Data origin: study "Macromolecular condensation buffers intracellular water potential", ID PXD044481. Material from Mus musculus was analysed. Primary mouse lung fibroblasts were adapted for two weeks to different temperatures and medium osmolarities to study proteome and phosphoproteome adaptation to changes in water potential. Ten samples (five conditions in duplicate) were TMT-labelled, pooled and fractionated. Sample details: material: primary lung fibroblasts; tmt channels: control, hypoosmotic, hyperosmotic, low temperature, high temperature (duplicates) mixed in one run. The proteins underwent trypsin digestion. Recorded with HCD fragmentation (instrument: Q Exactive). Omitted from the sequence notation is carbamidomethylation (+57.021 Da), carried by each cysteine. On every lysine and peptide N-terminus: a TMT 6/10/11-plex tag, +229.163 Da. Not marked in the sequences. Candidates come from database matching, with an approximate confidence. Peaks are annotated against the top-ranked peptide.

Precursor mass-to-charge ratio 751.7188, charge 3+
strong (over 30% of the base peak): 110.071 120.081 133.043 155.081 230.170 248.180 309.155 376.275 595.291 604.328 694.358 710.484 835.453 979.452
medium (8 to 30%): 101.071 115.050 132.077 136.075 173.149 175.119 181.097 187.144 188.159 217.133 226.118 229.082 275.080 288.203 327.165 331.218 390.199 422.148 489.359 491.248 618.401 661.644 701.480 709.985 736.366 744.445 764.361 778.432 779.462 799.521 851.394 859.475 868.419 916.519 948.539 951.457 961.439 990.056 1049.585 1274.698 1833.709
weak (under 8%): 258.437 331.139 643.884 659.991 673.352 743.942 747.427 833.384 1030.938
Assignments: {"101.071": "imm. Q", "133.043": "imm. C(cam)", "226.118": "internal PGA", "230.170": "tag ion", "327.165": "internal PGAT", "376.275": "y1+", "390.199": "b1+", "489.359": "y2+", "491.248": "b2+", "604.328": "b3+", "618.401": "y3+", "736.366": "a4+", "764.361": "b4+", "778.432": "y4+", "833.384": "b5-H2O+", "835.453": "y5+", "851.394": "b5+", "948.539": "y6+", "951.457": "a6+", "961.439": "b6-H2O+", "979.452": "b6+", "1049.585": "y7+", "1274.698": "y10+"}
Candidate sequences: {"CTLCSQPGATIGCEIK": "very strong, 99%"}
Chemical formula: C88[13C]8H163N23[15N]2O30S3 | Calculated monoisotopic mass: 2252.1369 Da | Mass error: -1.0 ppm | Backbone bonds with an ion: 13 of 15 | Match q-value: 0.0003 | From protein: PHD finger protein 6 (Phf6, Q9D4J7) | Taxon: Mus musculus | Measured neutral mass: 2252.135 Da | Order not fixed by the main ion series: P7-A9